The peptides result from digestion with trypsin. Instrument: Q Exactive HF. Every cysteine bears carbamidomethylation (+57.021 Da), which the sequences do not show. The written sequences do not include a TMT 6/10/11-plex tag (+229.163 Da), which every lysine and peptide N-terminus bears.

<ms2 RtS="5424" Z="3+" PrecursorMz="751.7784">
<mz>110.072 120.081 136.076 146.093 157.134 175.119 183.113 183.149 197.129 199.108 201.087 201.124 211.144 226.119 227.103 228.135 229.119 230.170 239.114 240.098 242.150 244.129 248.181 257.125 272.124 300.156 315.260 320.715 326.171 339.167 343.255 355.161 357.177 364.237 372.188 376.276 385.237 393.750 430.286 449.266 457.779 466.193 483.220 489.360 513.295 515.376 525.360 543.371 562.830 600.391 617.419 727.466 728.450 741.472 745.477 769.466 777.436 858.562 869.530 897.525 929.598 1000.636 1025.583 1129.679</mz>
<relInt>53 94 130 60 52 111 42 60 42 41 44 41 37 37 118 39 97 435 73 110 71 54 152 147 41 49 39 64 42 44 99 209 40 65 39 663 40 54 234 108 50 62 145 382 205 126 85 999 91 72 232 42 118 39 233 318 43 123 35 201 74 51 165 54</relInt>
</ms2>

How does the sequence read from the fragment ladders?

With a charge of 3+, the precursor at m/z 751.7784 amounts to 2252.313 Da as a neutral molecule.

y series from the C-terminal end, starting value H2O + H+ (19.018):
y1 376.276: +357.258 = K(+229.16)
y2 489.360: +113.084 = L/I
y3 617.419: +128.059 = Q
y4 745.477: +128.058 = Q
y5 858.562: +113.085 = L/I
y6 929.598: +71.036 = A
y7 1000.636: +71.038 = A
y8 1129.679: +129.043 = E
How far from the last y ion to MH+? 1123.64 = a stretch that the mass alone does not identify

With a proton (1.007) as the starting point, the b ladder from the N-terminus reads:
b1 343.255: +342.248 = L/I with the terminal +229.16
b2 430.286: +87.031 = S
b3 543.371: +113.085 = L/I
b5 769.466: +226.095 = possibly E + P
b6 897.525: +128.059 = Q
b7 1025.583: +128.058 = Q

Across the two ladders, b 1025.583 to the complement of y 1129.679: 99.07 = V

From these steps alone: LSL[226.095 Da]QQVEAALQQLK. Mass does not tell L from I, so L stands for either.

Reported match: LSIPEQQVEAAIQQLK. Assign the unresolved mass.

Gap 226.095 -> PE (226.095)
The peptide's calculated mass is 2252.315 Da.

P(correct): 99%
Marked peaks: 543.37 [b3] | 376.28 [y1] | 230.17 [whole tag] | 489.36 [y2] | 769.47 [b5] | 430.29 [b2] | 745.48 [y4] | 617.42 [y3] | 355.16 [internal PEQ] | 897.53 [b6] | 1025.58 [b7] | 257.13 [internal QQ] | 483.22 [internal PEQQ] | 515.38 [a3] | 858.56 [y5] | 227.10 [internal PE] | 728.45 [y4-NH3] | 343.26 [b1] | 229.12 [internal VE] | 525.36 [b3-H2O] | 929.60 [y6] | 600.39 [y3-NH3] | 242.15 [internal IQ] | 183.15 [internal IP-CO] | 1129.68 [y8] | 1000.64 [y7] | 300.16 [internal VEA] | 339.17 [internal QVE-H2O] | 201.09 [internal EA] | 727.47 [y4-H2O] | 183.11 [internal SI-H2O] | 272.12 [internal EAA] | 201.12 [internal SI] | 199.11 [internal PE-CO] | 357.18 [internal QVE] | 228.14 [internal QV] | 741.47 [a5] | 315.26 [a1] | 211.14 [internal IP] | 869.53 [a6]